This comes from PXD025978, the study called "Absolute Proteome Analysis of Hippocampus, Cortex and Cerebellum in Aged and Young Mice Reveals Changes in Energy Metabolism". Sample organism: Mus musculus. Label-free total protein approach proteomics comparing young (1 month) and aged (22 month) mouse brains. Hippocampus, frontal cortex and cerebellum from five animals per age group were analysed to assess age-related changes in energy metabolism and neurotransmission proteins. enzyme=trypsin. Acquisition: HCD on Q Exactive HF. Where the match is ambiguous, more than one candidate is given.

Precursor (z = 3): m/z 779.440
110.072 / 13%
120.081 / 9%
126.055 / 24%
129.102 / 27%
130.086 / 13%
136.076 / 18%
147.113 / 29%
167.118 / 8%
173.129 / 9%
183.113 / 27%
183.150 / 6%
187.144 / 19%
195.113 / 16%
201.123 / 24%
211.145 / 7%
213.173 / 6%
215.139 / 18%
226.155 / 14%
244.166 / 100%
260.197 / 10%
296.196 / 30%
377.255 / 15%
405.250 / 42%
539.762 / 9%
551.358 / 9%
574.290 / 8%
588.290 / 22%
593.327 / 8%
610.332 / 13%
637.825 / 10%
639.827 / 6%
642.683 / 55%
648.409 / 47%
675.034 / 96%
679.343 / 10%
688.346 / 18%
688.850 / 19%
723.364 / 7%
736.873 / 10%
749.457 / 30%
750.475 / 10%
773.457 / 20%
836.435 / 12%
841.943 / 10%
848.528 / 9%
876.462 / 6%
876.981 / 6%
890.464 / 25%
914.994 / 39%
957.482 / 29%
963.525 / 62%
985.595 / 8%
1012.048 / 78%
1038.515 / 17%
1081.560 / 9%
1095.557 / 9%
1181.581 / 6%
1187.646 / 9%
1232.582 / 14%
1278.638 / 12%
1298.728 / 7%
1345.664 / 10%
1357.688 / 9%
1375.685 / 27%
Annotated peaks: 110.072 [imm. H]; 129.102 [y1-H2O]; 130.086 [y1-NH3]; 147.113 [y1]; 167.118 [internal PP-CO]; 173.129 [a2]; 183.113 [b2-H2O]; 183.150 [internal IP-CO]; 187.144 [internal TI-CO]; 195.113 [internal PP]; 201.123 [b2]; 211.145 [internal IP]; 215.139 [internal TI]; 226.155 [y2-H2O]; 244.166 [y2]; 296.196 [b3-H2O]; 405.250 [internal IPPP]; 551.358 [y5]; 648.409 [y6]; 675.034 [y20+++]; 749.457 [y7]; 836.435 [b17-NH3++]; 848.528 [y8]; 914.994 [y18++]; 963.525 [y19++]; 985.595 [y9]; 1012.048 [y20++]; 1187.646 [y11]
Peptide matches: {"VTIPPPSSSVAISN[Deamidated]HVTPPPIPK": 0.85}
Mods: deamidation on N14
Monoisotopic mass: 2335.2787 Da
Cleavages seen: 12 of 22
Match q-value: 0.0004
Source protein: Adaptin ear-binding coat-associated protein 1 (Necap1, Q9CR95)
Position in protein: 195-217
Observed mass: 2335.298 Da